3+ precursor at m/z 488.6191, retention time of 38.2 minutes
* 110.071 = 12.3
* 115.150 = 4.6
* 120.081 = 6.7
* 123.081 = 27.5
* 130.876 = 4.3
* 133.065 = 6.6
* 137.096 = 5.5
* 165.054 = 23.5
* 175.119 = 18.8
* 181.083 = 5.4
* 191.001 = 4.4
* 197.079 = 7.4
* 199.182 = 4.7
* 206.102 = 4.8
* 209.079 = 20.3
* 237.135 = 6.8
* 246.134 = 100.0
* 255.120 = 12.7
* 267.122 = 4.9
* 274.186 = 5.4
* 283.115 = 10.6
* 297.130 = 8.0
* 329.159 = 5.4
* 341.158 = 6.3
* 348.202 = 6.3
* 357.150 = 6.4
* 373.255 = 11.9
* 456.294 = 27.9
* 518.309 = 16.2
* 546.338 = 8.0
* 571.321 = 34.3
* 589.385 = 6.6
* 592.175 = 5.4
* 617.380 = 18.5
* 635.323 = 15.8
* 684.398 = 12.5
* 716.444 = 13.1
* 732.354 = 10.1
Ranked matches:
  APLHVVVLDM(+15.99)VVR - 0.99
Theoretical neutral mass: 1462.8330 Da; Share of listed intensity explained: 38%; Backbone bonds with an ion: 7 of 12; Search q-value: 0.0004; Observed mass: 1462.835 Da
Peak assignments:
m/z 110.07: imm(H)
m/z 175.12: y1
m/z 274.19: y2
m/z 348.20: int(PLH)
m/z 373.26: y3
m/z 456.29: y4-CH4SO
m/z 518.31: b5
m/z 546.34: int(PLHVV)
m/z 571.32: y5-CH4SO
m/z 589.39: a6
m/z 617.38: b6
m/z 635.32: y5
m/z 716.44: b7

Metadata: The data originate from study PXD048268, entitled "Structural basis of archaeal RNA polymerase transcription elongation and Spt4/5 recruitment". Material from Pyrococcus furiosus was analysed. Sample conditions: strain: HisOnly; material: His-tag affinity eluate from cell lysate; genotype: plasmid expressing 6xHis-tag only; treatment: pulldown bait: His-tag only (control); time: 12 hours growth; medium: half-strength SME with yeast extract, peptone, pyruvate; setting: 95 °C, anaerobic. The protease here was trypsin. The mass spectrometer was Q Exactive HF.